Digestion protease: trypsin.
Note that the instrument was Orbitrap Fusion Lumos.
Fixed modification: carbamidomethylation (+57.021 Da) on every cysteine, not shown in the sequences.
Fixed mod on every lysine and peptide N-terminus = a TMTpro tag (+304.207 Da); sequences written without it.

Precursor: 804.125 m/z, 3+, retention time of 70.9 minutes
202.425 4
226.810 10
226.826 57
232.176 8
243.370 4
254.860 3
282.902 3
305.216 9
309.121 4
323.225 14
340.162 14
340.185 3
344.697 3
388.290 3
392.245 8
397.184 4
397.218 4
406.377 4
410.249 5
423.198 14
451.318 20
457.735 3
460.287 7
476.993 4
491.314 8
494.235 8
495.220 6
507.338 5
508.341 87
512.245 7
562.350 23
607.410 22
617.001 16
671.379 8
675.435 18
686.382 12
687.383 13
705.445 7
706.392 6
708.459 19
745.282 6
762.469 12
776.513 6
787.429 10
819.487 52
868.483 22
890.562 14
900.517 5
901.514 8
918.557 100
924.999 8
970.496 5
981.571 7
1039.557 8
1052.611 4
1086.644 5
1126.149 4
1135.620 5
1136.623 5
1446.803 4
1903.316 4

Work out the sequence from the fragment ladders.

The precursor sits at m/z 804.125 with charge 3+, so the neutral mass is 2409.353 Da.

y series, reading in from the C-terminus, initial value water plus a proton (19.018):
y1 451.318: +432.300 = K(+304.21)
y2 508.341: +57.023 = G
y3 607.410: +99.069 = V
y4 708.459: +101.049 = T
y5 868.483: +160.024 = C(+57.02)
y6 981.571: +113.088 = L/I
y7 1052.611: +71.040 = A
From the final y ion to the whole peptide (MH+): 1357.75 = a gap (residues unknown)

b series, reading in from the N-terminus, initial value a proton (1.007):
b1 392.245: +391.238 = S with the terminal +304.21
b2 491.314: +99.069 = V
b3 562.350: +71.036 = A
b4 675.435: +113.085 = L/I
b5 762.469: +87.034 = S
b6 819.487: +57.018 = G
b7 918.557: +99.070 = V
b9 1086.644: +168.087 = a gap (could be A + P, in either order)

Joining the ladders at b 1086.644 and y 1052.611: 272.11 = a gap (residues unknown)

That gives SVALSGV{168.087}{272.11}ALCTVGK; these steps do not settle the rest. Each L may be isoleucine.

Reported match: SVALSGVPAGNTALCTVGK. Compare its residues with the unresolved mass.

The gap of 168.087 is PA, calculated 168.090.
The gap of 272.11 is GNT, calculated 272.112.
Peptide mass: 2409.355 Da (calculated).

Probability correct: 99%
Annotated peaks:
918.557 → b7
508.341 → y2
819.487 → b6
562.350 → b3
607.410 → y3
868.483 → y5
451.318 → y1
708.459 → y4
675.435 → b4
890.562 → a7
340.162 → internal-PAGN
762.469 → b5
787.429 → y13-18(2+)
305.216 → cleaved tag
924.999 → y16(2+)
491.314 → b2
392.245 → b1
981.571 → y6
512.245 → internal-PAGNTA
1086.644 → b9
1136.623 → y8-17
1052.611 → y7